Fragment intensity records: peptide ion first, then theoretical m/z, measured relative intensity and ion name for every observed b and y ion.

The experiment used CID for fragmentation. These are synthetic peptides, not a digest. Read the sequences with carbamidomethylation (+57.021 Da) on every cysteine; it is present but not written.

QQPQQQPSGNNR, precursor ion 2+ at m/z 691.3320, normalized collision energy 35
257.124 Th, 105 <b_2>
289.162 Th, 23 <y_2>
354.177 Th, 170 <b_3>
403.205 Th, 17 <y_3>
460.226 Th, 59 <y_4>
482.236 Th, 275 <b_4>
514.747 Th, 1 <y_9(2+)>
547.258 Th, 24 <y_5>
563.273 Th, 826 <y_10(2+)>
610.294 Th, 69 <b_5>
627.303 Th, 59 <y_11(2+)>
644.311 Th, 999 <y_6>
738.353 Th, 100 <b_6>
772.370 Th, 180 <y_7>
835.406 Th, 2 <b_7>
900.428 Th, 57 <y_8>
922.438 Th, 10 <b_8>
979.459 Th, 13 <b_9>
1028.487 Th, 8 <y_9>
1093.502 Th, 15 <b_10>
1125.540 Th, 400 <y_10>
1207.545 Th, 7 <b_11>
1253.598 Th, 2 <y_11>

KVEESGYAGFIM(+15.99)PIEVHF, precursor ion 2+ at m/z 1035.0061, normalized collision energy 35
303.145 Th, 118 <y_2>
357.213 Th, 25 <b_3>
402.214 Th, 129 <y_3>
461.219 Th, 10 <b_9(2+)>
486.256 Th, 50 <b_4>
531.256 Th, 144 <y_4>
573.288 Th, 41 <b_5>
591.295 Th, 15 <b_11(2+)>
603.305 Th, 8 <y_10(2+)>
630.309 Th, 51 <b_6>
644.340 Th, 35 <y_5>
713.340 Th, 31 <b_13(2+)>
720.355 Th, 34 <y_12(2+)>
741.393 Th, 954 <y_6>
769.882 Th, 21 <b_14(2+)>
792.382 Th, 14 <y_14(2+)>
793.373 Th, 297 <b_7>
834.403 Th, 80 <b_15(2+)>
856.903 Th, 12 <y_15(2+)>
864.410 Th, 386 <b_8>
883.937 Th, 41 <b_16(2+)>
888.428 Th, 532 <y_7>
921.424 Th, 189 <y_16(2+)>
921.431 Th, 189 <b_9>
952.467 Th, 999 <b_17(2+)>
1001.512 Th, 314 <y_8>
1068.500 Th, 268 <b_10>
1148.581 Th, 155 <y_9>
1181.584 Th, 672 <b_11>
1205.602 Th, 539 <y_10>
1276.639 Th, 430 <y_11>
1328.619 Th, 759 <b_12>
1425.672 Th, 17 <b_13>
1439.703 Th, 160 <y_12>
1496.724 Th, 133 <y_13>
1538.756 Th, 180 <b_14>
1583.756 Th, 137 <y_14>
1667.799 Th, 233 <b_15>
1712.799 Th, 59 <y_15>
1766.867 Th, 409 <b_16>
1841.841 Th, 55 <y_16>
1903.926 Th, 2 <b_17>
1940.910 Th, 16 <y_17>

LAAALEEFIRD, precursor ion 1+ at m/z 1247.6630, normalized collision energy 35
403.230 Th, 11 <y_3>
440.287 Th, 8 <b_5>
550.298 Th, 181 <y_4>
569.329 Th, 20 <b_6>
679.341 Th, 259 <y_5>
698.372 Th, 43 <b_7>
808.384 Th, 31 <y_6>
845.440 Th, 125 <b_8>
921.468 Th, 48 <y_7>
958.524 Th, 68 <b_9>
992.505 Th, 72 <y_8>
1063.542 Th, 150 <y_9>
1114.625 Th, 999 <b_10>
1134.579 Th, 52 <y_10>

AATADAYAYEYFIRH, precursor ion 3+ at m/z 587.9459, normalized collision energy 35
213.135 Th, 1 <y_3(2+)>
244.129 Th, 13 <b_3>
286.669 Th, 11 <y_4(2+)>
312.178 Th, 21 <y_2>
315.166 Th, 8 <b_4>
368.200 Th, 32 <y_5(2+)>
425.262 Th, 44 <y_3>
430.193 Th, 7 <b_5>
432.722 Th, 12 <y_6(2+)>
501.230 Th, 11 <b_6>
514.253 Th, 45 <y_7(2+)>
549.772 Th, 31 <y_8(2+)>
572.330 Th, 56 <y_4>
631.304 Th, 99 <y_9(2+)>
664.294 Th, 2 <b_7>
666.822 Th, 88 <y_10(2+)>
724.336 Th, 678 <y_11(2+)>
735.331 Th, 58 <b_8>
735.394 Th, 58 <y_5>
759.854 Th, 425 <y_12(2+)>
803.880 Th, 10 <b_14(2+)>
810.378 Th, 999 <y_13(2+)>
845.897 Th, 30 <y_14(2+)>
864.436 Th, 19 <y_6>
898.394 Th, 1 <b_9>
1027.437 Th, 5 <b_10>
1027.500 Th, 5 <y_7>
1098.537 Th, 2 <y_8>
1190.500 Th, 1 <b_11>
1261.600 Th, 1 <y_9>
1337.568 Th, 1 <b_12>
1447.664 Th, 1 <y_11>

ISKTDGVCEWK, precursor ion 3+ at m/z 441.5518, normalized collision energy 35
147.113 Th, 8 <y_1>
167.100 Th, 1 <y_2(2+)>
201.123 Th, 19 <b_2>
215.637 Th, 2 <b_4(2+)>
273.150 Th, 16 <b_5(2+)>
301.661 Th, 3 <b_6(2+)>
311.636 Th, 130 <y_4(2+)>
329.218 Th, 11 <b_3>
333.192 Th, 109 <y_2>
351.195 Th, 58 <b_7(2+)>
361.171 Th, 19 <y_5(2+)>
389.681 Th, 8 <y_6(2+)>
430.266 Th, 9 <b_4>
431.210 Th, 19 <b_8(2+)>
447.195 Th, 1 <y_7(2+)>
462.235 Th, 34 <y_3>
495.732 Th, 52 <b_9(2+)>
545.293 Th, 24 <b_5>
561.766 Th, 207 <y_9(2+)>
602.314 Th, 45 <b_6>
605.282 Th, 999 <y_10(2+)>
622.265 Th, 345 <y_4>
701.383 Th, 49 <b_7>
721.334 Th, 7 <y_5>
778.355 Th, 17 <y_6>
861.413 Th, 2 <b_8>
893.382 Th, 2 <y_7>
990.456 Th, 2 <b_9>
994.430 Th, 11 <y_8>

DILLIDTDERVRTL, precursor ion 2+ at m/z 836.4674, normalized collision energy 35
229.118 Th, 1 <b_2>
233.150 Th, 1 <y_2>
342.202 Th, 212 <b_3>
389.251 Th, 34 <y_3>
444.749 Th, 9 <y_7(2+)>
455.286 Th, 189 <b_4>
488.319 Th, 43 <y_4>
495.272 Th, 653 <y_8(2+)>
552.786 Th, 43 <y_9(2+)>
568.370 Th, 71 <b_5>
609.328 Th, 54 <y_10(2+)>
642.346 Th, 6 <b_11(2+)>
644.420 Th, 174 <y_5>
665.870 Th, 59 <y_11(2+)>
683.397 Th, 26 <b_6>
720.396 Th, 193 <b_12(2+)>
722.412 Th, 137 <y_12(2+)>
770.920 Th, 88 <b_13(2+)>
773.463 Th, 541 <y_6>
778.954 Th, 999 <y_13(2+)>
784.445 Th, 37 <b_7>
888.490 Th, 26 <y_7>
899.472 Th, 29 <b_8>
989.537 Th, 141 <y_8>
1028.515 Th, 18 <b_9>
1104.564 Th, 45 <y_9>
1184.616 Th, 38 <b_10>
1217.648 Th, 23 <y_10>
1283.684 Th, 21 <b_11>
1330.733 Th, 12 <y_11>
1443.817 Th, 2 <y_12>

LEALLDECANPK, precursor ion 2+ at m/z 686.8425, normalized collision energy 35
243.134 Th, 186 <b_2>
244.166 Th, 238 <y_2>
314.171 Th, 312 <b_3>
358.208 Th, 239 <y_3>
417.177 Th, 5 <y_7(2+)>
427.255 Th, 264 <b_4>
429.246 Th, 79 <y_4>
473.719 Th, 26 <y_8(2+)>
530.261 Th, 19 <y_9(2+)>
540.339 Th, 263 <b_5>
565.779 Th, 240 <y_10(2+)>
589.276 Th, 159 <y_5>
630.300 Th, 43 <y_11(2+)>
655.366 Th, 199 <b_6>
718.319 Th, 240 <y_6>
784.409 Th, 69 <b_7>
833.346 Th, 999 <y_7>
944.439 Th, 60 <b_8>
946.430 Th, 809 <y_8>
1015.477 Th, 208 <b_9>
1059.514 Th, 198 <y_9>
1129.519 Th, 387 <b_10>
1130.551 Th, 534 <y_10>
1226.572 Th, 21 <b_11>
1259.594 Th, 6 <y_11>

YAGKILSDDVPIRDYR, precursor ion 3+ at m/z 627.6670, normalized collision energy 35
175.119 Th, 2 <y_1>
227.108 Th, 2 <y_3(2+)>
235.108 Th, 10 <b_2>
267.158 Th, 6 <b_5(2+)>
292.129 Th, 8 <b_3>
305.159 Th, 2 <y_4(2+)>
338.182 Th, 624 <y_2>
361.701 Th, 6 <y_5(2+)>
367.216 Th, 7 <b_7(2+)>
410.227 Th, 19 <y_6(2+)>
420.224 Th, 32 <b_4>
453.209 Th, 12 <y_3>
459.761 Th, 417 <y_7(2+)>
482.243 Th, 38 <b_9(2+)>
517.275 Th, 122 <y_8(2+)>
533.308 Th, 87 <b_5>
574.788 Th, 25 <y_9(2+)>
580.303 Th, 12 <b_11(2+)>
609.310 Th, 108 <y_4>
618.304 Th, 66 <y_10(2+)>
636.845 Th, 3 <b_12(2+)>
646.392 Th, 33 <b_6>
674.846 Th, 138 <y_11(2+)>
722.394 Th, 15 <y_5>
731.388 Th, 177 <y_12(2+)>
733.424 Th, 29 <b_7>
772.409 Th, 999 <b_14(2+)>
795.436 Th, 15 <y_13(2+)>
819.447 Th, 9 <y_6>
823.947 Th, 139 <y_14(2+)>
848.451 Th, 53 <b_8>
853.941 Th, 14 <b_15(2+)>
859.465 Th, 16 <y_15(2+)>
918.516 Th, 7 <y_7>
963.478 Th, 222 <b_9>
1033.542 Th, 3 <y_8>
1062.547 Th, 22 <b_10>
1148.569 Th, 1 <y_9>
1159.599 Th, 1 <b_11>
1235.601 Th, 1 <y_10>

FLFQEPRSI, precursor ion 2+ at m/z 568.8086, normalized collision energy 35
219.134 Th, 23 <y_2>
236.648 Th, 2 <y_4(2+)>
261.160 Th, 387 <b_2>
301.169 Th, 1 <y_5(2+)>
365.198 Th, 26 <y_6(2+)>
375.235 Th, 43 <y_3>
408.228 Th, 156 <b_3>
438.732 Th, 999 <y_7(2+)>
459.745 Th, 22 <b_7(2+)>
472.288 Th, 999 <y_4>
495.274 Th, 82 <y_8(2+)>
503.261 Th, 145 <b_8(2+)>
536.287 Th, 212 <b_4>
601.330 Th, 553 <y_5>
665.329 Th, 382 <b_5>
729.389 Th, 536 <y_6>
762.382 Th, 25 <b_6>
876.457 Th, 995 <y_7>
918.483 Th, 53 <b_7>
989.541 Th, 24 <y_8>
1005.515 Th, 14 <b_8>

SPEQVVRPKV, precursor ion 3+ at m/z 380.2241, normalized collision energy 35
118.086 Th, 17 <y_1>
185.092 Th, 137 <b_2>
246.181 Th, 6 <y_2>
250.171 Th, 20 <y_4(2+)>
299.705 Th, 58 <y_5(2+)>
314.135 Th, 31 <b_3>
343.234 Th, 40 <y_3>
349.240 Th, 48 <y_6(2+)>
398.719 Th, 25 <b_7(2+)>
413.269 Th, 131 <y_7(2+)>
442.193 Th, 18 <b_4>
447.246 Th, 4 <b_8(2+)>
477.790 Th, 999 <y_8(2+)>
499.335 Th, 51 <y_4>
511.293 Th, 141 <b_9(2+)>
526.317 Th, 532 <y_9(2+)>
541.262 Th, 22 <b_5>
598.404 Th, 43 <y_5>
640.330 Th, 7 <b_6>
697.472 Th, 38 <y_6>
796.431 Th, 13 <b_7>
825.531 Th, 10 <y_7>
954.573 Th, 1 <y_8>

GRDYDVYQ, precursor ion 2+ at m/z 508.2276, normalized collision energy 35
147.076 Th, 120 <y_1>
214.130 Th, 3 <b_2>
310.140 Th, 649 <y_2>
329.157 Th, 9 <b_3>
353.661 Th, 4 <b_6(2+)>
409.208 Th, 40 <y_3>
435.193 Th, 94 <b_7(2+)>
479.717 Th, 3 <y_7(2+)>
492.220 Th, 20 <b_4>
524.235 Th, 8 <y_4>
607.247 Th, 67 <b_5>
687.298 Th, 7 <y_5>
706.315 Th, 777 <b_6>
802.325 Th, 5 <y_6>
869.379 Th, 999 <b_7>

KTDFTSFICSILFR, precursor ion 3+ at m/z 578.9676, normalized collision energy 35
161.597 Th, 1 <y_2(2+)>
173.092 Th, 10 <b_3(2+)>
175.119 Th, 26 <y_1>
218.139 Th, 2 <y_3(2+)>
230.150 Th, 1 <b_2>
274.681 Th, 35 <y_4(2+)>
297.150 Th, 1 <b_5(2+)>
318.197 Th, 50 <y_5(2+)>
322.187 Th, 543 <y_2>
345.177 Th, 4 <b_3>
398.213 Th, 340 <y_6(2+)>
414.200 Th, 36 <b_7(2+)>
435.271 Th, 999 <y_3>
454.755 Th, 251 <y_7(2+)>
470.742 Th, 378 <b_8(2+)>
492.245 Th, 69 <b_4>
528.289 Th, 46 <y_8(2+)>
548.355 Th, 241 <y_4>
550.758 Th, 298 <b_9(2+)>
571.805 Th, 23 <y_9(2+)>
593.293 Th, 41 <b_5>
594.274 Th, 170 <b_10(2+)>
622.329 Th, 19 <y_10(2+)>
635.388 Th, 552 <y_5>
650.816 Th, 356 <b_11(2+)>
680.325 Th, 64 <b_6>
695.863 Th, 4 <y_11(2+)>
707.358 Th, 581 <b_12(2+)>
753.376 Th, 16 <y_12(2+)>
780.892 Th, 118 <b_13(2+)>
795.418 Th, 654 <y_6>
803.900 Th, 9 <y_13(2+)>
827.393 Th, 492 <b_7>
908.502 Th, 56 <y_7>
940.477 Th, 198 <b_8>
1055.571 Th, 1 <y_8>
1100.508 Th, 50 <b_9>
1142.603 Th, 2 <y_9>
1187.540 Th, 39 <b_10>
1300.624 Th, 7 <b_11>
1413.708 Th, 1 <b_12>

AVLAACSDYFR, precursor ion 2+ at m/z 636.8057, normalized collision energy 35
284.197 Th, 149 <b_3>
322.187 Th, 101 <y_2>
355.234 Th, 203 <b_4>
424.174 Th, 12 <y_6(2+)>
426.271 Th, 228 <b_5>
459.692 Th, 27 <y_7(2+)>
485.251 Th, 72 <y_3>
495.211 Th, 35 <y_8(2+)>
551.753 Th, 999 <y_9(2+)>
586.302 Th, 165 <b_6>
600.278 Th, 100 <y_4>
601.287 Th, 47 <y_10(2+)>
673.334 Th, 80 <b_7>
687.310 Th, 300 <y_5>
788.361 Th, 62 <b_8>
847.340 Th, 655 <y_6>
918.377 Th, 688 <y_7>
951.424 Th, 94 <b_9>
989.415 Th, 494 <y_8>
1098.492 Th, 94 <b_10>
1102.499 Th, 139 <y_9>